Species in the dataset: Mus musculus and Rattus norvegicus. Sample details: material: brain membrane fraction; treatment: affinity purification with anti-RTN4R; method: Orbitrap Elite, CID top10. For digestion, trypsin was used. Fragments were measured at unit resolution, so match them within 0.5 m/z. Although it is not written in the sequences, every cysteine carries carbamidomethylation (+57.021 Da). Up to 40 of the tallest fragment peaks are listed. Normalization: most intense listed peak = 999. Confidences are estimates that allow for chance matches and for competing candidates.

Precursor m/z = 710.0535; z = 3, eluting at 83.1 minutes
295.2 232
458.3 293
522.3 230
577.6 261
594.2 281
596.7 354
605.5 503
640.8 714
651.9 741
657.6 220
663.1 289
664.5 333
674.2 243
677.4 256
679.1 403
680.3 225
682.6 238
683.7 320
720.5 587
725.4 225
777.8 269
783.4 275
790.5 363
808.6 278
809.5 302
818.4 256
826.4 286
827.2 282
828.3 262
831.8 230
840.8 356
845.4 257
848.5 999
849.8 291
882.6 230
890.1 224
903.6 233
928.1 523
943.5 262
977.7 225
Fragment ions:
458.3	y4
605.5	y5 +F
720.5	y6 +D
848.5	y7 +Q
651.9	y11++
840.8	y14++ +YTL
826.4	b7
640.8	b11++
928.1	b16++
977.7	b17++ +V
943.5	y8-H2O
808.6	b7-H2O
Best match: FTVTYTLLNNLQDFLAVR
Reliability: 90%
Calculated monoisotopic mass: 2127.1364 Da | Error: +1.0 ppm | Intensity explained: 43% | Neutral mass: 2127.139 Da